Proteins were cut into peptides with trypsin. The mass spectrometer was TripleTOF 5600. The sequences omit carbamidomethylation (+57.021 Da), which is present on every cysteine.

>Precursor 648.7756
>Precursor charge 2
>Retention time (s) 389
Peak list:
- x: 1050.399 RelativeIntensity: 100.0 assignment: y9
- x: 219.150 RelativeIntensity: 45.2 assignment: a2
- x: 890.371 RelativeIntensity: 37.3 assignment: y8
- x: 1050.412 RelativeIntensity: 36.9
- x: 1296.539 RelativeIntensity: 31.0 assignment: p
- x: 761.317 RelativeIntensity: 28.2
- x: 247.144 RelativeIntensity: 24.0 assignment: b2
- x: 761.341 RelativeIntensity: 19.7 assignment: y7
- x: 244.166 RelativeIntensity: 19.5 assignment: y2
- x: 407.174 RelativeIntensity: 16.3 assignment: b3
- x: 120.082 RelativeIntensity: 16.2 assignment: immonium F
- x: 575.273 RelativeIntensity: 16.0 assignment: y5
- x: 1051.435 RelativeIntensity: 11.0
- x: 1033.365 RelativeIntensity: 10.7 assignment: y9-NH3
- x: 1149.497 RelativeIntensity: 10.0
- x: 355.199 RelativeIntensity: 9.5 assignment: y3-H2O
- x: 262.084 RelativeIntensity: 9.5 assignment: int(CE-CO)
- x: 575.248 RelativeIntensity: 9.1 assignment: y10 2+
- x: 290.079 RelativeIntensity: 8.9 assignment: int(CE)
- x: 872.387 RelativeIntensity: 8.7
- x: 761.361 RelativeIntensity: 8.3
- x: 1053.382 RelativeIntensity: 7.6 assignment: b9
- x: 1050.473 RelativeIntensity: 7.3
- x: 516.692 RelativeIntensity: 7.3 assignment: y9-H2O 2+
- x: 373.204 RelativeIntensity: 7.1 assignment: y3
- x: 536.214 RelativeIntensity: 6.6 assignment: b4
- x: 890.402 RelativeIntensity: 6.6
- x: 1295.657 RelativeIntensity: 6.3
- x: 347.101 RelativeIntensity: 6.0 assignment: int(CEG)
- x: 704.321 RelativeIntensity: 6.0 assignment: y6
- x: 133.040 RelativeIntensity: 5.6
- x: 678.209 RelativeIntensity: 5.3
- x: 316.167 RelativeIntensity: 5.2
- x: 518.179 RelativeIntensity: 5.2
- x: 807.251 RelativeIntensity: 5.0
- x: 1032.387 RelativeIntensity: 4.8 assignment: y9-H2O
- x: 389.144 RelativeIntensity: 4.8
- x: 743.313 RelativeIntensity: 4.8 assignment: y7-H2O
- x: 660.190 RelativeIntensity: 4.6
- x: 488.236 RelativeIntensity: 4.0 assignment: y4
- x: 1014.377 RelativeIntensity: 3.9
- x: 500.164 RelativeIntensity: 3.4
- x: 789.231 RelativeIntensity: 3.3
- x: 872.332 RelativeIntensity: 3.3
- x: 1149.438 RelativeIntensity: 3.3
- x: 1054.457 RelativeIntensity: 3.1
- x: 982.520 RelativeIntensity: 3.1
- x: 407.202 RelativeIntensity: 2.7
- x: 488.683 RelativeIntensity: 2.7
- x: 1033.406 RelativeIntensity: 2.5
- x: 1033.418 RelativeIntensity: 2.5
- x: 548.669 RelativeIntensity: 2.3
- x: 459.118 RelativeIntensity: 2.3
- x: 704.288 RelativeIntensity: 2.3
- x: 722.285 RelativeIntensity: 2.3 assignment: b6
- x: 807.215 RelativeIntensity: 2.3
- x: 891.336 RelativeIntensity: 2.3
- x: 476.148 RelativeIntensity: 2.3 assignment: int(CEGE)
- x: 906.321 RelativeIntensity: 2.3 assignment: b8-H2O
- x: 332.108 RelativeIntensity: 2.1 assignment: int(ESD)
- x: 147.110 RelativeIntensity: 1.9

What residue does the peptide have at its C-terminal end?
Lysine, K.

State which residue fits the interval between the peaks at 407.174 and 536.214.
Observed difference: 129.040. Matching residue: glutamate (E). Residue mass: 129.043.

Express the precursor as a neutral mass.
In daltons, 1295.537, from (m/z − 1.00728) × 2.

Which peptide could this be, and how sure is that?
FVCEGESDEPK [very strong]